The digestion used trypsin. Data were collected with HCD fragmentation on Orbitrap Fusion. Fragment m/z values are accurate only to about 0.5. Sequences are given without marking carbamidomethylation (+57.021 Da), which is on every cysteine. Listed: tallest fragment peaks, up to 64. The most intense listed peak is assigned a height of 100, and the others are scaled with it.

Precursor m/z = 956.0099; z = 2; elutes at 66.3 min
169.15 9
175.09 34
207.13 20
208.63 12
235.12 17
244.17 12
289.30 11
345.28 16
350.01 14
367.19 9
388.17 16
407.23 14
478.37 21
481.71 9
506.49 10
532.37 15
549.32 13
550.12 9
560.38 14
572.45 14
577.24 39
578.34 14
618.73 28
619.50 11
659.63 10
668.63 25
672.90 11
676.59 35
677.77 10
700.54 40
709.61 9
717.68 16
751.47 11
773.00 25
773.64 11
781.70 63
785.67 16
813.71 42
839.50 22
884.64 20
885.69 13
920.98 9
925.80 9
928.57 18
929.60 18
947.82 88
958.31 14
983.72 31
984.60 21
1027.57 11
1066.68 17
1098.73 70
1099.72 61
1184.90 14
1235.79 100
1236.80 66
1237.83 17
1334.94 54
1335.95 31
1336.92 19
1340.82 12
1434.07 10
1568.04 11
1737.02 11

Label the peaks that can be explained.
175.09 is y_1 +R, 345.28 is y_3 +AV, 572.45 is y_5 +NL, 700.54 is y_6 +Q, 813.71 is y_7 +L, 884.64 is y_8 +A, 983.72 is y_9 +V, 1098.73 is y_10 +D, 1235.79 is y_11 +H, 618.73 is y_11++, 1334.94 is y_12 +V, 1434.07 is y_13 +V, 717.68 is y_13++, 781.70 is y_14++ +Q, 920.98 is y_16++ +YD, 235.12 is b_2 +AY, 478.37 is b_4 +DQ, 577.24 is b_5 +V, 676.59 is b_6 +V, 928.57 is b_8 +HD, 1027.57 is b_9 +V, 1737.02 is b_16, 560.38 is b_5-NH3, 207.13 is a_2, 549.32 is a_5, 785.67 is a_7, 578.34 is b_5 isotope, 677.77 is b_6 isotope, 885.69 is y_8 isotope, 984.60 is y_9 isotope, 1099.72 is y_10 isotope, 1236.80 is y_11 isotope, 1335.95 is y_12 isotope

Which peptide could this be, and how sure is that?
AYDQVVHDVALQNLAVR - firm, 99%

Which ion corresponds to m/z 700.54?
m/z 700.54 is assigned as y_6, that is, the last 6 residues (QNLAVR), charge 1+.